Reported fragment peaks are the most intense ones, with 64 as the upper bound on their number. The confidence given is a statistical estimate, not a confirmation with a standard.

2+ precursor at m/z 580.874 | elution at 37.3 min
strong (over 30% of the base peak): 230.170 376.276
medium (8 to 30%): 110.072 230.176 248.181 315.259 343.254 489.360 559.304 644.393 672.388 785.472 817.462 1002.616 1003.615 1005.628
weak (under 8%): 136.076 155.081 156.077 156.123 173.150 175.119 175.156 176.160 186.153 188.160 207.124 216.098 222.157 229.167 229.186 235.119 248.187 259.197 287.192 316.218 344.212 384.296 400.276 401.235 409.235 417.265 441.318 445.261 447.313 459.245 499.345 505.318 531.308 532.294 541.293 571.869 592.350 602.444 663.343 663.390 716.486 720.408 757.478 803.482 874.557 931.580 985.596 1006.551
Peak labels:
  376.276 y1 +K(tmt)
  489.360 y2 +I
  602.444 y3 +I
  716.486 y4 +N
  874.557 y6 +GT
  287.192 b1 +(tmt)-G
  344.212 b2 +G
  445.261 b3 +T
  559.304 b4 +N
  672.388 b5 +I
  785.472 b6 +I
  541.293 b4-H2O
  259.197 a1
  316.218 a2
  417.265 a3
  531.308 a4
  644.393 a5
  757.478 a6
  571.869 p-H2O^2+
  230.170 whole tag
Sequence: (tmt)-GGTNIIK(tmt) 99%
PTMs: a TMT 6/10/11-plex tag on the N-terminus and a TMT 6/10/11-plex tag on K7; Elemental formula: C46[13C]8H95N11[15N]2O14; Theoretical neutral mass: 1159.7331 Da; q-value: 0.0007; Source protein: Casein kinase II subunit alpha' (CSNK2A2, P19784); Position in protein: 91-97; Organism: Homo sapiens; Measured neutral mass: 1159.733 Da; Residues the ladder does not order: none

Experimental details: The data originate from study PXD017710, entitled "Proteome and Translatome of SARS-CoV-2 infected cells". This one is from Homo sapiens. The sample: run type: fraction series; material: cells; fraction: 5. Proteolysis was carried out with trypsin. Acquisition: HCD on Q Exactive HF.